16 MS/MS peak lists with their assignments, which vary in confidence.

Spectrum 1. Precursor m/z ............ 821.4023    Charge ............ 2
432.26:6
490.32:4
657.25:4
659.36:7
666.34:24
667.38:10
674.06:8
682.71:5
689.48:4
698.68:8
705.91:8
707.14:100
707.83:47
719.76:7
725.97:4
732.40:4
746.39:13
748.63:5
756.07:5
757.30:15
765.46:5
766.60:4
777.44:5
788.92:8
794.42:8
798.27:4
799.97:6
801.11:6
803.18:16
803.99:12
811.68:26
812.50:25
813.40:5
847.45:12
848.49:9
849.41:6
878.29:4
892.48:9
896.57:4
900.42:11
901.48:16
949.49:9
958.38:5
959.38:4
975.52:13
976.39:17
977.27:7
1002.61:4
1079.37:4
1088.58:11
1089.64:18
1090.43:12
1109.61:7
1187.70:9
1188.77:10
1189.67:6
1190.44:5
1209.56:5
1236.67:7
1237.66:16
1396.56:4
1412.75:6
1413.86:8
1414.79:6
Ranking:
1) IYQFNGATSNIQER as its M+1 isotope (prob. 85%)
2) something else (prob. 15%)
Mods: none
Formula: C71H109N21O24
Calculated monoisotopic mass: 1639.7954 Da
Taxon: Ceratopteris richardii
Identified fragments: [(432.26, "y(3)"), (659.36, "y(5)"), (666.34, "b(5)"), (667.38, "b(5) isotope"), (746.39, "y(6)"), (777.44, "b(7)-NH3"), (794.42, "b(7)"), (847.45, "y(7)"), (900.42, "y(8)-H2O"), (901.48, "y(8)-NH3"), (958.38, "y(9)-NH3"), (959.38, "y(9)-NH3 isotope"), (975.52, "y(9)"), (1089.64, "y(10)"), (1209.56, "b(11)"), (1236.67, "y(11)")]

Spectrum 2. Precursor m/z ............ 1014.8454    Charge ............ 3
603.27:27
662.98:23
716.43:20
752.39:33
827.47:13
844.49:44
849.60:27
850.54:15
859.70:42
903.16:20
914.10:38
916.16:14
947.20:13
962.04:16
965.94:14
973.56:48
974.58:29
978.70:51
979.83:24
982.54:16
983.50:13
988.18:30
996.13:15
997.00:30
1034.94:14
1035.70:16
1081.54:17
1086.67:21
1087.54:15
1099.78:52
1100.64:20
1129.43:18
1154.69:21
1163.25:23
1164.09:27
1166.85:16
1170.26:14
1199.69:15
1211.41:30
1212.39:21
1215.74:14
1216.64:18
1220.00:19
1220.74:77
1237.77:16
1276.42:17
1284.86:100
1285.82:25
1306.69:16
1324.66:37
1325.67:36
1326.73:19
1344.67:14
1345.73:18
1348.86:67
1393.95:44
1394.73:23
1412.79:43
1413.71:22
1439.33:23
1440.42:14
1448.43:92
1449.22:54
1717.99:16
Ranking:
1) VRPQLGQNSGEASPYLEELEQLEQQAK as its M+1 isotope (prob. 99%)
Mods: none
Formula: C130H209N37O47
Calculated monoisotopic mass: 3040.5102 Da
Taxon: Ceratopteris richardii
Identified fragments: [(603.27, "y(5)"), (662.98, "b(13)²⁺"), (716.43, "y(6)"), (827.47, "y(7)-NH3"), (844.49, "y(7)"), (849.60, "b(16)²⁺"), (859.70, "y(14)²⁺"), (903.16, "y(15)²⁺"), (914.10, "b(17)²⁺"), (973.56, "y(8)"), (974.58, "y(8) isotope"), (978.70, "b(18)²⁺"), (1034.94, "b(19)²⁺"), (1086.67, "y(9)"), (1087.54, "y(9) isotope"), (1099.78, "b(20)²⁺"), (1154.69, "b(21)-H2O²⁺"), (1215.74, "y(10) or y(22)-H2O²⁺"), (1220.00, "b(22)²⁺"), (1237.77, "b(12)"), (1284.86, "b(23)²⁺"), (1306.69, "b(13)-H2O"), (1324.66, "b(13)"), (1325.67, "b(13) isotope"), (1344.67, "y(11)"), (1348.86, "b(24)²⁺"), (1393.95, "y(25)²⁺"), (1412.79, "b(25)²⁺"), (1439.33, "b(26)-H2O²⁺"), (1448.43, "b(26)²⁺"), (1717.99, "y(14)")]

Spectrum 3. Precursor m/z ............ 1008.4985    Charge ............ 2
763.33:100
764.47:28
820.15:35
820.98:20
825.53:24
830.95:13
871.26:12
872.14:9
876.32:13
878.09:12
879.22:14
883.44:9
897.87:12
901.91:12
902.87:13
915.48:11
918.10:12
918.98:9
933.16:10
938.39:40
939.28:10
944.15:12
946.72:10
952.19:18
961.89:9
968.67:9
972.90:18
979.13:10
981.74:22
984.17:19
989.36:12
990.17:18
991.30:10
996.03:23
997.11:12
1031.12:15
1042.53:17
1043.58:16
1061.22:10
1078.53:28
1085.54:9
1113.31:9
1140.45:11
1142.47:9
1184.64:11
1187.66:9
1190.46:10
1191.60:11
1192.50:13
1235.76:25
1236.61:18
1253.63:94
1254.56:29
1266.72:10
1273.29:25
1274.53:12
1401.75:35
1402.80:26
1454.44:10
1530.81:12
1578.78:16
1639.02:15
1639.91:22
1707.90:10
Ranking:
1) EGAEVEPILDSLPDLQQY (prob. 80%)
2) something else (prob. 20%)
Identified fragments: [(763.33, "y(6)"), (764.47, "y(6) isotope"), (825.53, "b(8)"), (876.32, "y(7)"), (938.39, "b(9)"), (939.28, "b(9) isotope"), (1078.53, "y(9)"), (1191.60, "y(10)"), (1253.63, "b(12)"), (1254.56, "b(12) isotope"), (1401.75, "y(12)"), (1402.80, "y(12) isotope"), (1530.81, "y(13)"), (1578.78, "b(15)")]

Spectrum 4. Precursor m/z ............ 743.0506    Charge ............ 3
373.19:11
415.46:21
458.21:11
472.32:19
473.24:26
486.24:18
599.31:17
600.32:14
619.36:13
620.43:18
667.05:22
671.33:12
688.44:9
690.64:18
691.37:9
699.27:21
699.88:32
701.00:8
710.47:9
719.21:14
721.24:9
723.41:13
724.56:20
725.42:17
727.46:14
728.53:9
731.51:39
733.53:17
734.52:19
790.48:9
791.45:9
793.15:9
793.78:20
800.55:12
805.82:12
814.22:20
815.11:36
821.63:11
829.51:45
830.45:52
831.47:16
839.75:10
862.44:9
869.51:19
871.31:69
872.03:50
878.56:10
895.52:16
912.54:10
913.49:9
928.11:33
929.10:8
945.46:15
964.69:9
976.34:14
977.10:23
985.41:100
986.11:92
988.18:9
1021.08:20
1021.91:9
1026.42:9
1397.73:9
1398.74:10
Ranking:
1) WADIIKPGSVNTDPIFPN(+0.98)NK (prob. 35%)
2) WADIIKPGSVNTDPIFPNN(+0.98)K (prob. 30%)
3) WADIIKPGSVN(+0.98)TDPIFPNNK (prob. 5%)
4) something else (prob. 30%)
Identified fragments, taking the likeliest candidate: [(373.19, "b(3)"), (473.24, "y(4)"), (486.24, "b(4)"), (599.31, "b(5)"), (619.36, "y(17)³⁺"), (620.43, "y(5)"), (699.27, "b(13)²⁺"), (710.47, "b(6)-NH3"), (727.46, "b(6)"), (733.53, "y(6)"), (815.11, "y(15)²⁺"), (830.45, "y(7)"), (831.47, "y(7) isotope"), (871.31, "y(16)²⁺"), (928.11, "y(17)²⁺"), (945.46, "y(8)"), (985.41, "y(18)²⁺"), (1021.08, "y(19)²⁺"), (1397.73, "b(13)")]

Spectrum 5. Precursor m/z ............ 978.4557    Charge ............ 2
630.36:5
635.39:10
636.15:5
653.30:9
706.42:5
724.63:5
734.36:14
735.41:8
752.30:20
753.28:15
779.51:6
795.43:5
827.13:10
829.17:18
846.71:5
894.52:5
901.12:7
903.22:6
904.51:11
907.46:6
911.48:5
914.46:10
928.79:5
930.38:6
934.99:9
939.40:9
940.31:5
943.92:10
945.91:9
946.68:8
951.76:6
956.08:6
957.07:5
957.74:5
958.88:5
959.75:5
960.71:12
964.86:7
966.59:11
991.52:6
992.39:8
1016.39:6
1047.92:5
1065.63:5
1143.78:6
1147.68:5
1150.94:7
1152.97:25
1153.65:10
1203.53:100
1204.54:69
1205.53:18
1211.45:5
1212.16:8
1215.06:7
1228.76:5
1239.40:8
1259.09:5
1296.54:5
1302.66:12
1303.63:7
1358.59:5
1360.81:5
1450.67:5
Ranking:
1) SAAEFFVPDPDPM(+15.99)FVNR as its M+1 isotope (prob. 90%)
Mods: oxidation on M13
Formula: C89H127N21O27S
Calculated monoisotopic mass: 1953.8931 Da
Taxon: Ceratopteris richardii
Identified fragments: [(635.39, "b(6)-H2O"), (653.30, "b(6)"), (734.36, "b(7)-H2O"), (735.41, "b(7)-H2O isotope"), (752.30, "b(7)"), (779.51, "y(6)"), (894.52, "y(7)"), (991.52, "y(8)"), (1203.53, "y(10)"), (1204.54, "y(10) isotope"), (1302.66, "y(11)"), (1303.63, "y(11) isotope")]

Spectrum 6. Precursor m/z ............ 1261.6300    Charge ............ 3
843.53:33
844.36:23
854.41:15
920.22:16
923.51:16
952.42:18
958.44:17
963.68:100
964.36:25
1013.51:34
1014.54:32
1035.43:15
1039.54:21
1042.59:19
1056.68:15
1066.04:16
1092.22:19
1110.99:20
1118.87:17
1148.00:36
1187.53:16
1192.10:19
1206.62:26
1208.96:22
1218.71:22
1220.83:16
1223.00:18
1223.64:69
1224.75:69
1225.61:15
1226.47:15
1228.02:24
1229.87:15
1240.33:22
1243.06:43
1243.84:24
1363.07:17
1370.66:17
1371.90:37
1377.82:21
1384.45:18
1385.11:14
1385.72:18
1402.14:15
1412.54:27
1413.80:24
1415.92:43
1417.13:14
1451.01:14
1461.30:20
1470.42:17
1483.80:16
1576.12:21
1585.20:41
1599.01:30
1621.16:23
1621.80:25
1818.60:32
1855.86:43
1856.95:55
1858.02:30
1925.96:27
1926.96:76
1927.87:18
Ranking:
1) KGEWLPGLASPAYLDGSLPGDN(+0.98)GFDPLGLGEDPANLK as its M+1 isotope (prob. 90%)
Mods: deamidation on N22
Formula: C171H257N41O56
Calculated monoisotopic mass: 3780.8523 Da
Taxon: Ceratopteris richardii
Identified fragments: [(843.53, "y(8)"), (952.42, "b(9)"), (963.68, "y(19)²⁺"), (1013.51, "y(10)"), (1039.54, "b(10)"), (1206.62, "y(24)²⁺ or y(12)-NH3"), (1223.00, "b(24)²⁺"), (1223.64, "y(12)"), (1370.66, "b(13)"), (1371.90, "y(27)²⁺"), (1385.11, "b(27)²⁺"), (1413.80, "b(28)²⁺"), (1415.92, "y(28)²⁺"), (1461.30, "b(29)-H2O²⁺"), (1470.42, "b(29)²⁺"), (1483.80, "b(14)"), (1585.20, "y(32)²⁺"), (1599.01, "b(15)"), (1621.16, "b(32)²⁺"), (1818.60, "b(36)²⁺"), (1855.86, "b(18)"), (1856.95, "b(18) isotope"), (1926.96, "y(19)"), (1927.87, "y(19) isotope")]

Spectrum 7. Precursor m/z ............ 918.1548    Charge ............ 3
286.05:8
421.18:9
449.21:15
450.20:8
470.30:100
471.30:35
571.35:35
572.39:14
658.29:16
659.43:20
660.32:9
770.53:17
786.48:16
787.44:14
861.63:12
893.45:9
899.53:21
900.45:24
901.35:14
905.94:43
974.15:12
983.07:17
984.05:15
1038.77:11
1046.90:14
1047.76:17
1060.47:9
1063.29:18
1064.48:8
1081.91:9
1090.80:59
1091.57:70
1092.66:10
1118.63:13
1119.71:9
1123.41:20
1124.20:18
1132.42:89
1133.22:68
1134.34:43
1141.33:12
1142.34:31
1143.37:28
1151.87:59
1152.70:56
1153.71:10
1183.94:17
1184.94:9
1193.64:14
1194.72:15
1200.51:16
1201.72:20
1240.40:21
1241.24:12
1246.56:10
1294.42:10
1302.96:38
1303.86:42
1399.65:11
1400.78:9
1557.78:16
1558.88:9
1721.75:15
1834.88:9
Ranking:
1) DLGYPIQLGSGVGAASAYLMQSTPLIK as its M+2 isotope (prob. 85%)
2) something else (prob. 15%)
Mods: none
Formula: C124H200N30O38S
Calculated monoisotopic mass: 2749.4361 Da
Taxon: Ceratopteris richardii
Identified fragments: [(286.05, "b(3)"), (421.18, "a(4)"), (449.21, "b(4)"), (470.30, "y(4)"), (471.30, "y(4) isotope"), (571.35, "y(5)"), (572.39, "y(5) isotope"), (658.29, "y(6)"), (659.43, "b(6)"), (660.32, "b(6) isotope"), (770.53, "b(17)-H2O²⁺ or b(7)-NH3"), (786.48, "y(7)"), (899.53, "y(8)-H2O"), (900.45, "b(8)"), (901.35, "b(8) isotope"), (1046.90, "b(21)²⁺ or y(21)²⁺"), (1090.80, "b(22)²⁺"), (1132.42, "b(23)-H2O²⁺"), (1141.33, "b(23)²⁺"), (1151.87, "y(23)²⁺"), (1193.64, "y(10)"), (1200.51, "b(12)"), (1246.56, "y(11)-H2O or b(25)²⁺"), (1302.96, "b(26)²⁺"), (1399.65, "b(15)"), (1400.78, "b(15) isotope"), (1557.78, "b(17)"), (1558.88, "b(17) isotope")]

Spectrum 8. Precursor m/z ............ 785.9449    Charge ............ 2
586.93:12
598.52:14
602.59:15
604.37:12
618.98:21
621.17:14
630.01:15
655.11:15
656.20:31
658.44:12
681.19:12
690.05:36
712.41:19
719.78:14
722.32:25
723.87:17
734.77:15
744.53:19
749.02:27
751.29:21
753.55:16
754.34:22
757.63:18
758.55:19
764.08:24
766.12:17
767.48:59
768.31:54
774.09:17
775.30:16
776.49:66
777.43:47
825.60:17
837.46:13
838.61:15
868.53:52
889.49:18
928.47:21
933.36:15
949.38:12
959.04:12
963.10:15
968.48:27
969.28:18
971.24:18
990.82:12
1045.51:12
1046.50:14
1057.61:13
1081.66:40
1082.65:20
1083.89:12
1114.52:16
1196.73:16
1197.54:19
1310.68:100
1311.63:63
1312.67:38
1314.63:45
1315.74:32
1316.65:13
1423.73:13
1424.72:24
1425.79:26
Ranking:
1) VRPATGVGVMLNDLK as its M+1 isotope (prob. 99%)
Mods: none
Formula: C68H120N20O20S
Calculated monoisotopic mass: 1568.8708 Da
Taxon: Ceratopteris richardii
Identified fragments: [(681.19, "b(7)"), (776.49, "precursor-H2O²⁺"), (837.46, "b(9)"), (889.49, "y(8)"), (968.48, "b(10)"), (969.28, "b(10) isotope"), (1045.51, "y(10)"), (1081.66, "b(11)"), (1082.65, "b(11) isotope"), (1310.68, "b(13)"), (1311.63, "b(13) isotope"), (1314.63, "y(13)"), (1315.74, "y(13) isotope"), (1423.73, "b(14)")]

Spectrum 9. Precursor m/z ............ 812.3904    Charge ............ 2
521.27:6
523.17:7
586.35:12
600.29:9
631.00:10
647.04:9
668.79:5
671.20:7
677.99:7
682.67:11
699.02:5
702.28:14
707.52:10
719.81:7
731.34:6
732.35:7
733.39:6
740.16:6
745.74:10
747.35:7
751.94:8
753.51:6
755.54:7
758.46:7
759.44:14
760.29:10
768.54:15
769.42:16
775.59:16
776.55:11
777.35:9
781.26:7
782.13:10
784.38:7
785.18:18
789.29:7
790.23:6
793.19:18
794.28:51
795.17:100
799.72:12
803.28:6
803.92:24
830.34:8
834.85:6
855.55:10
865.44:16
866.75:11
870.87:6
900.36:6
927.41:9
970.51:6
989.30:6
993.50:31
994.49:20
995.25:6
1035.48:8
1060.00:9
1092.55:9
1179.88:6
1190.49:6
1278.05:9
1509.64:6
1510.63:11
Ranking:
1) LSN(+0.98)ESVQASADSSSIK (prob. 95%)
Mods: deamidation on N3
Formula: C65H110N18O30
Calculated monoisotopic mass: 1622.7635 Da
Taxon: Ceratopteris richardii
Identified fragments: [(521.27, "y(5)"), (707.52, "y(7)"), (731.34, "a(7)"), (759.44, "b(7)"), (794.28, "y(8)"), (830.34, "b(8)"), (865.44, "y(9)"), (900.36, "b(9)-NH3"), (970.51, "b(10)-H2O"), (993.50, "y(10)"), (994.49, "y(10) isotope"), (1092.55, "y(11)"), (1190.49, "b(12)"), (1510.63, "y(15)")]

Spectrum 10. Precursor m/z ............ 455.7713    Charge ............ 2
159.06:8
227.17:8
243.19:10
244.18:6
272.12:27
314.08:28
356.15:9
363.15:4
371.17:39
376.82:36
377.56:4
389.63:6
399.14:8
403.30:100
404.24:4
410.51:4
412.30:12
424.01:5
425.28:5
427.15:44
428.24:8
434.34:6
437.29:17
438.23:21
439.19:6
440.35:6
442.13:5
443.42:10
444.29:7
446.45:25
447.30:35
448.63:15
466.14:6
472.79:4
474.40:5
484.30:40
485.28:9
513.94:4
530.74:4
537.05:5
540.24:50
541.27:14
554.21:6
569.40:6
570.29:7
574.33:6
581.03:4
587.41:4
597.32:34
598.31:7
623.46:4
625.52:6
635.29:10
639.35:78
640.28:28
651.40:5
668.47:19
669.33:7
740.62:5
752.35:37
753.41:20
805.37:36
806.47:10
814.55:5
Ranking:
1) SAIVLLAHS (prob. 99%)
Mods: none
Formula: C41H71N11O12
Calculated monoisotopic mass: 909.5284 Da
Taxon: Ceratopteris richardii
Identified fragments: [(159.06, "b(2)"), (243.19, "y(2)"), (272.12, "b(3)"), (314.08, "y(3)"), (371.17, "b(4)"), (376.82, "y(7)²⁺"), (403.30, "b(8)²⁺ or y(8)-H2O²⁺"), (412.30, "y(8)²⁺"), (427.15, "y(4)"), (428.24, "y(4) isotope"), (466.14, "b(5)-H2O"), (484.30, "b(5)"), (485.28, "b(5) isotope"), (540.24, "y(5)"), (541.27, "y(5) isotope"), (597.32, "b(6)"), (598.31, "b(6) isotope"), (639.35, "y(6)"), (640.28, "y(6) isotope"), (668.47, "b(7)"), (669.33, "b(7) isotope"), (752.35, "y(7)"), (753.41, "y(7) isotope"), (805.37, "b(8)"), (806.47, "b(8) isotope")]

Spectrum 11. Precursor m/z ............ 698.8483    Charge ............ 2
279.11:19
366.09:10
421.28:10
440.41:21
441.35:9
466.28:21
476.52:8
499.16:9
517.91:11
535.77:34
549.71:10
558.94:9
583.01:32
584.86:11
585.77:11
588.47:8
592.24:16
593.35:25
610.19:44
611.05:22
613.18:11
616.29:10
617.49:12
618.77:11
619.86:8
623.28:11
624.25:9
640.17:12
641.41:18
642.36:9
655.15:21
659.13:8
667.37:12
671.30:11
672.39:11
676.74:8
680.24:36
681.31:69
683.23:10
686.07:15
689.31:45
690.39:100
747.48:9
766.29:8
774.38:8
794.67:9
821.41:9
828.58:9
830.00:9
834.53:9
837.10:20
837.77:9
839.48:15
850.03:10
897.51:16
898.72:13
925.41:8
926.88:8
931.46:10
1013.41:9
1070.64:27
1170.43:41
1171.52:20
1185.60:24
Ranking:
1) ILSADMNSVGYAR (prob. 60%)
2) something else (prob. 40%)
Identified fragments: [(466.28, "y(4)"), (585.77, "y(11)²⁺"), (766.29, "y(7)"), (897.51, "y(8)"), (931.46, "b(9)"), (1170.43, "y(11)"), (1171.52, "y(11) isotope")]

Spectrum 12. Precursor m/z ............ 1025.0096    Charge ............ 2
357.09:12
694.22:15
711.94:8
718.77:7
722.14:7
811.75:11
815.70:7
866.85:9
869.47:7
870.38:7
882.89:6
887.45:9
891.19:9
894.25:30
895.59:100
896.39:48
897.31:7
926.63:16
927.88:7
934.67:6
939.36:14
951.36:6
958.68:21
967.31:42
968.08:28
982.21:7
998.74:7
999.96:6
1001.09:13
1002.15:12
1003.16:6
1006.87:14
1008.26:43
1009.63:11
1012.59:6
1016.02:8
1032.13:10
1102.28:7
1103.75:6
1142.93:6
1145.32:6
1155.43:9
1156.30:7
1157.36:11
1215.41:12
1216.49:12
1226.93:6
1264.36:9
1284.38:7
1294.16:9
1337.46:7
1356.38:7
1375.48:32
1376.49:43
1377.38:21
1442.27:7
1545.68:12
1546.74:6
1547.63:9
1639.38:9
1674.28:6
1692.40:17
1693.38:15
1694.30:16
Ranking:
1) N(+0.98)GSPFGIC(+57.02)AIHSLSSYPLK (prob. 35%)
2) something else (prob. 65%)
Identified fragments: [(357.09, "y(3)"), (694.22, "y(6)"), (894.25, "y(8)"), (895.59, "y(16)²⁺ or b(17)²⁺"), (939.36, "y(17)²⁺"), (967.31, "y(18)²⁺"), (1016.02, "precursor-H2O²⁺"), (1155.43, "b(11)"), (1156.30, "b(11) isotope"), (1215.41, "y(11)"), (1216.49, "y(11) isotope"), (1337.46, "b(13)-H2O"), (1375.48, "y(12)"), (1545.68, "y(14)"), (1546.74, "y(14) isotope"), (1692.40, "b(16) or y(15)")]

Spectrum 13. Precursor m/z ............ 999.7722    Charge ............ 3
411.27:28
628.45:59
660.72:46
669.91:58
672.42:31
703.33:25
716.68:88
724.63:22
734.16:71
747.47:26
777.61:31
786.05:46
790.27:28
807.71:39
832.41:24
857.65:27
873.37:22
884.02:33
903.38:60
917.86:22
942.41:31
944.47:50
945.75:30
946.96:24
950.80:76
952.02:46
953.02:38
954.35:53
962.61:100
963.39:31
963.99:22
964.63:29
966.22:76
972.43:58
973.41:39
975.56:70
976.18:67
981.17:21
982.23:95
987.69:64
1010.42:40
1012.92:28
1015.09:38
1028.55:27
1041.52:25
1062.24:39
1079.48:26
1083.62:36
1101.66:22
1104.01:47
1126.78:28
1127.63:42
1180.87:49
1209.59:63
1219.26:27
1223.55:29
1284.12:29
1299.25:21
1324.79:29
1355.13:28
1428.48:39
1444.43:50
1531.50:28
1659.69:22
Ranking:
1) QSLSTNNPADDSDVSQN(+0.98)GSTTSDLTNEAK (prob. 80%)
2) something else (prob. 20%)
Identified fragments: [(669.91, "y(13)²⁺"), (734.16, "y(14)²⁺"), (777.61, "y(15)²⁺"), (790.27, "y(7)"), (1010.42, "b(20)²⁺"), (1028.55, "b(10)"), (1079.48, "y(10)"), (1209.59, "b(24)-H2O²⁺"), (1223.55, "y(12)"), (1444.43, "b(14)"), (1531.50, "b(15)"), (1659.69, "b(16)")]

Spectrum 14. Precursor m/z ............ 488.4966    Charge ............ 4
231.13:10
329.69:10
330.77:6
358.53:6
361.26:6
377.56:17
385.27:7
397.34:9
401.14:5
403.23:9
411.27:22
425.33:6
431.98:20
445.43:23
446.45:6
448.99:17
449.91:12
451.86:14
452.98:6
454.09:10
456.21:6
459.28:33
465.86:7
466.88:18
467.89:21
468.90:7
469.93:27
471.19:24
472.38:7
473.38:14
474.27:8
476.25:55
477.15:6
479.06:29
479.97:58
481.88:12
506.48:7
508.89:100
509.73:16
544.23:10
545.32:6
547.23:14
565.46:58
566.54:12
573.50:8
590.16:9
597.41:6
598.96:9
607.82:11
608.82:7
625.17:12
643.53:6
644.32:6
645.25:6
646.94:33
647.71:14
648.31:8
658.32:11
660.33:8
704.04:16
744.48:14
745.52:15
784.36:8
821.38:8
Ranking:
1) KSEQANYLNWAVHSFR as its M+1 isotope (prob. 99%)
Mods: none
Formula: C88H128N26O25
Calculated monoisotopic mass: 1948.9544 Da
Taxon: Ceratopteris richardii
Identified fragments: [(329.69, "b(6)²⁺"), (411.27, "b(7)²⁺"), (451.86, "y(7)²⁺"), (456.21, "b(4)-NH3"), (467.89, "b(8)²⁺"), (473.38, "b(4)"), (508.89, "y(8)²⁺"), (544.23, "b(5)"), (565.46, "y(9)²⁺"), (645.25, "y(5)"), (646.94, "y(10)²⁺"), (658.32, "b(6)"), (704.04, "y(11)²⁺"), (821.38, "b(7)")]

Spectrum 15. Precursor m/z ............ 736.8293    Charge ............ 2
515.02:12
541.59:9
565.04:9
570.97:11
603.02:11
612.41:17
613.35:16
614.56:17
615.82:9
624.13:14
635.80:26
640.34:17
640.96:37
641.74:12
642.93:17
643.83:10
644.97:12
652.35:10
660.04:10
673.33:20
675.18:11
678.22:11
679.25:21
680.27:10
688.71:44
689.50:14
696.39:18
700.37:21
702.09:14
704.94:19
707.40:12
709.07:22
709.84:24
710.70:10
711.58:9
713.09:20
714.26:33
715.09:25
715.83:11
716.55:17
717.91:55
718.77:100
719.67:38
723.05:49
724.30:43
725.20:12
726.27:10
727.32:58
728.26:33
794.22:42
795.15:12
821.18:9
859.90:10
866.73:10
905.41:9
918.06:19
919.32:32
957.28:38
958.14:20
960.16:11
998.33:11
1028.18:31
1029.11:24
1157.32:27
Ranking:
1) GSGLEAYASNTMDR as its M+1 isotope (prob. 99%)
Mods: none
Formula: C59H94N18O24S
Calculated monoisotopic mass: 1470.6409 Da
Taxon: Ceratopteris richardii
Identified fragments: [(515.02, "b(6)"), (635.80, "y(11)²⁺ or y(5)"), (660.04, "b(7)-H2O"), (678.22, "b(7)"), (723.05, "y(6)"), (727.32, "precursor-H2O²⁺"), (794.22, "y(7)"), (795.15, "y(7) isotope"), (957.28, "y(8)"), (958.14, "y(8) isotope"), (1028.18, "y(9)"), (1029.11, "y(9) isotope"), (1157.32, "y(10)")]

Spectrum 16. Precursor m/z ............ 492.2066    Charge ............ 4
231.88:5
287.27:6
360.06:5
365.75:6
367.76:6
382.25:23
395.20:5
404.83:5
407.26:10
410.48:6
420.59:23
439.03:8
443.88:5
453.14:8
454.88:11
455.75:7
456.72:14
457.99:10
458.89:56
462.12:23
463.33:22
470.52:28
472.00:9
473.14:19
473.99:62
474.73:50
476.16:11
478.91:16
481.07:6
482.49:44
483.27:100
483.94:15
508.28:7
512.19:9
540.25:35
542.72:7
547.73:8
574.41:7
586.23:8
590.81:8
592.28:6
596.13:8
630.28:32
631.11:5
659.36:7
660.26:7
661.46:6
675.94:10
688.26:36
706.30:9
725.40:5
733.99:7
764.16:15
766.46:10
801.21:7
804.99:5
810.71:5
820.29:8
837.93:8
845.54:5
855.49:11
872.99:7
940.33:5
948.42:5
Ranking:
1) GHAFAHHPSSDDDEDAEK as its M+1 isotope (prob. 98%)
Mods: none
Formula: C81H113N25O33
Calculated monoisotopic mass: 1963.7933 Da
Taxon: Ceratopteris richardii
Identified fragments: [(382.25, "b(11)³⁺"), (395.20, "b(4)-H2O"), (420.59, "b(12)³⁺"), (458.89, "b(13)³⁺"), (462.12, "y(4)"), (472.00, "b(9)²⁺"), (512.19, "y(9)²⁺"), (540.25, "b(15)³⁺"), (630.28, "b(12)²⁺"), (688.26, "b(13)²⁺"), (706.30, "y(6)"), (855.49, "b(8)")]

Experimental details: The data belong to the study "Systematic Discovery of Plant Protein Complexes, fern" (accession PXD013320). Sampled organism(s): Ceratopteris richardii. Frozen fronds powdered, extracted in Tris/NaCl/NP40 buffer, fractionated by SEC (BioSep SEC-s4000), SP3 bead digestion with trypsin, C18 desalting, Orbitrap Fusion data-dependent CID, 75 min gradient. Enzymatic digestion was performed using trypsin. Note that the instrument was Orbitrap Fusion. Fragment tolerance: 0.5 m/z.